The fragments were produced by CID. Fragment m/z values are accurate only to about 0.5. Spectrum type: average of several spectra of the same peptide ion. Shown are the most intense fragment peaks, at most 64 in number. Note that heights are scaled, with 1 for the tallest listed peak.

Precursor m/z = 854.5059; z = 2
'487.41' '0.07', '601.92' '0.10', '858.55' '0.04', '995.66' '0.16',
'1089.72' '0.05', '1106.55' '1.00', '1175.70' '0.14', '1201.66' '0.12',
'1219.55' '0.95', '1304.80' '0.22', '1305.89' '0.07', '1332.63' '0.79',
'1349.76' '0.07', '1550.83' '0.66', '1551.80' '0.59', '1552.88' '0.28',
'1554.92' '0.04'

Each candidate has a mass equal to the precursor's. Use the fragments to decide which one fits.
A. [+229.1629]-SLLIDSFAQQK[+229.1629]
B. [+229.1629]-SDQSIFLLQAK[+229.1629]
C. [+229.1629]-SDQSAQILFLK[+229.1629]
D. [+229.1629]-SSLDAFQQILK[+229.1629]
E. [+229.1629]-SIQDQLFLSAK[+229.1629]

Result: D, [+229.1629]-SSLDAFQQILK[+229.1629].

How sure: very strong
Annotated peaks: 858.55 (y5), 1089.72 (b8-NH3), 1106.55 (b8), 1201.66 (b9-H2O), 1219.55 (b9), 1304.80 (y9), 1305.89 (y9 M+1), 1332.63 (b10)